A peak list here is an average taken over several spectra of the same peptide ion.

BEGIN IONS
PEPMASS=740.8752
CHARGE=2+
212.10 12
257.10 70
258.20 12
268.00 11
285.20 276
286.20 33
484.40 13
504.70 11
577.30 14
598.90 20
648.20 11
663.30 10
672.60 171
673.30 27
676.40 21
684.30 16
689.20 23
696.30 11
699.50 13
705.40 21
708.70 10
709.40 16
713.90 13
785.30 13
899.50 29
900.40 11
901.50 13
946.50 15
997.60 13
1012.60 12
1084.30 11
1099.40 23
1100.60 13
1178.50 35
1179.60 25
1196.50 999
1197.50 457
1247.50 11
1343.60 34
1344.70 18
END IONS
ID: HFPSINTSLSYSK
ID confidence: 0.99
Modified residues: none
Chemical formula: C67H101N17O21
Calculated monoisotopic mass: 1479.7358 Da
Backbone bonds with an ion: 6 of 12
Protein match: V-type proton ATPase catalytic subunit A (vma1, P31406)
Residues: 452-464
Protein's organism: Schizosaccharomyces pombe
Order not shown by the fragments: S4-I5, T7-Y11, S12-K13
Peaks accounted for: 257.10 a2, 285.20 b2, 672.60 y12++, 696.30 b6, 899.50 y8, 900.40 y8 iso1, 1099.40 y10, 1100.60 y10 iso1, 1178.50 y11-H2O, 1196.50 y11, 1197.50 y11 iso1, 1247.50 b11, 1343.60 y12, 1344.70 y12 iso1

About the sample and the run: This sample is of Schizosaccharomyces pombe origin. Fragmented by CID. MS2 resolution: low (0.5 m/z tolerance).